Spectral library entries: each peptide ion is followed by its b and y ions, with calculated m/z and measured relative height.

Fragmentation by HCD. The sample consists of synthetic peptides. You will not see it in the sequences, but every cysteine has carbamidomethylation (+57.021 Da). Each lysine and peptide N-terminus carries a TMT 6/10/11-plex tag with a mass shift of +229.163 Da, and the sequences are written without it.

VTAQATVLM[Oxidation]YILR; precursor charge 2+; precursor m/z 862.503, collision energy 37
175.119 65 y1
288.203 10 y2
329.239 100 b1
401.287 8 y3
430.286 55 b2
501.323 39 b3
564.350 18 y4
629.382 47 b4
700.419 35 b5
801.467 47 b6
824.470 2 y6
900.535 43 b7
1013.619 29 b8
1024.586 2 y8
1095.623 6 y9
1223.682 4 y10
1294.719 4 y11
1323.718 2 b10
1395.766 8 y12

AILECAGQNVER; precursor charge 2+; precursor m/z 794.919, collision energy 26
175.119 85 y1
301.207 100 b1
304.162 10 y2
403.230 6 y3
414.291 98 b2
517.273 9 y4
527.375 58 b3
645.331 6 y5
656.418 63 b4
702.353 26 y6
773.390 28 y7
816.449 28 b5
887.486 32 b6
933.421 68 y8
944.507 18 b7
1062.463 58 y9
1072.566 23 b8
1175.547 89 y10
1186.609 20 b9
1285.677 17 b10
1288.631 65 y11
1414.720 47 b11

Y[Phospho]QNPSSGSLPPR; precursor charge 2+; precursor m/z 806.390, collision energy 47
175.119 84 y1
272.172 17 y2
369.224 95 y3
473.200 60 b1
482.309 15 y4
601.258 30 b2
626.362 15 y6
713.394 11 y7
715.301 100 b3
897.479 32 y9
1011.522 10 y10

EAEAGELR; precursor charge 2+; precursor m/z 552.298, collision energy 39
175.119 57 y1
288.203 100 y2
359.213 22 b1
417.246 1 y3
430.250 11 b2
474.267 4 y4
545.304 25 y5
559.292 33 b3
630.330 16 b4
674.347 5 y6
687.351 29 b5
745.384 20 y7
816.394 70 b6
929.478 11 b7

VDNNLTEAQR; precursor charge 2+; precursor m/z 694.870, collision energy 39
175.119 100 y1
303.178 10 y2
329.239 43 b1
374.215 73 y3
444.266 80 b2
503.257 9 y4
558.308 19 b3
604.305 13 y5
672.351 63 b4
717.389 10 y6
785.435 29 b5
831.432 9 y7
886.483 16 b6
945.475 51 y8
1015.526 24 b7
1060.502 28 y9
1086.563 14 b8
1214.621 13 b9

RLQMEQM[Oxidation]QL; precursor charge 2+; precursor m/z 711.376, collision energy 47
132.102 16 y1
379.731 19 b4^2
386.271 37 b1
444.252 100 b5^2
499.355 46 b2
508.281 74 b6^2
627.414 26 b3
758.454 18 b4
887.497 71 b5
1015.556 22 b6

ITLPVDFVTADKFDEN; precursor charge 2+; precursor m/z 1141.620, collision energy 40
343.254 61 b1
444.302 100 b2
557.386 38 b3
654.439 2 b4
753.507 3 b5
868.534 14 b6
881.457 11 y5
996.484 3 y6
1015.603 3 b7
1067.521 2 y7
1114.671 1 b8
1168.568 4 y8
1267.637 1 y9

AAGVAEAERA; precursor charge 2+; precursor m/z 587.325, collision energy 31
246.156 96 y2
301.207 95 b1
372.244 46 b2
375.199 15 y3
429.266 22 b3
446.236 100 y4
528.334 60 b4
542.801 15 b9^2
575.278 8 y5
599.371 52 b5
646.315 17 y6
728.414 60 b6
799.451 17 b7
802.405 18 y8
873.442 14 y9
928.494 16 b8